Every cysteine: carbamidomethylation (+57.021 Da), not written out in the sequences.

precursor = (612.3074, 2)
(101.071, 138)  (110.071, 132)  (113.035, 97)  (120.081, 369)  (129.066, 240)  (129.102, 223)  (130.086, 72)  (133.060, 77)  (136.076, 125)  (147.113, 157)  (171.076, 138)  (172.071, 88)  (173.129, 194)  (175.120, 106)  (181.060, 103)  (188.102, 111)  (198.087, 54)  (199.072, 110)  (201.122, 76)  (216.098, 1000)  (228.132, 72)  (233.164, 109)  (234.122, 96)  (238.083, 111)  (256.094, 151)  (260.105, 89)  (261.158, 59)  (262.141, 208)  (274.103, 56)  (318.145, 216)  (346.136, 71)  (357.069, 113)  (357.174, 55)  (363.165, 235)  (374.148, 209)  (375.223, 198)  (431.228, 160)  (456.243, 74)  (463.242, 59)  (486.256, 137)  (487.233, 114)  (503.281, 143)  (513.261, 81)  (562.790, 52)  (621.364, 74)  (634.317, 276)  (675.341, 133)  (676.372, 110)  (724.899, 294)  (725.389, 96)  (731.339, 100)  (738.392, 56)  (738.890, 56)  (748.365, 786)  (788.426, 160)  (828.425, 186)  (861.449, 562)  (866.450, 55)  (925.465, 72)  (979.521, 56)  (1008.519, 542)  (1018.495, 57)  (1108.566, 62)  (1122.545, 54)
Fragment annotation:
Imm-Q: 101.071
Imm-F: 120.081
y1-H2O: 129.102
y1-NH3: 130.086
y1: 147.113
a2: 188.102
b2-H2O: 198.087
b2-NH3: 199.072
b2: 216.098
internal LN: 228.132
internal FL-CO: 233.164
internal MQ: 260.105
internal FL: 261.158
y2: 262.141
b3-NH3: 346.136
internal QID: 357.174
b3: 363.165
internal NMQ: 374.148
y3: 375.223
y7(2+): 431.228
y4-NH3: 486.256
internal LNMQ: 487.233
y4: 503.281
y5: 634.317
y6-NH3: 731.339
y6: 748.365
y7: 861.449
y8: 1008.519
Top hit: TNFLNMQIDK (0.99)
Modifications: none; Chemical formula: C53H86N14O17S; Matched intensity: 62%; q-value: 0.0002; Source protein: Probable 2-methylcitrate dehydratase (PDH1, Q12428); Residues: 499-508; Protein's organism: Saccharomyces cerevisiae; Observed mass: 1222.600 Da

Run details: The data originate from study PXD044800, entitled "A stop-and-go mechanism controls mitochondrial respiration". Organism: Saccharomyces cerevisiae. The sample: material: mitochondria. For digestion, trypsin was used. The measurements were made on Orbitrap Exploris 480.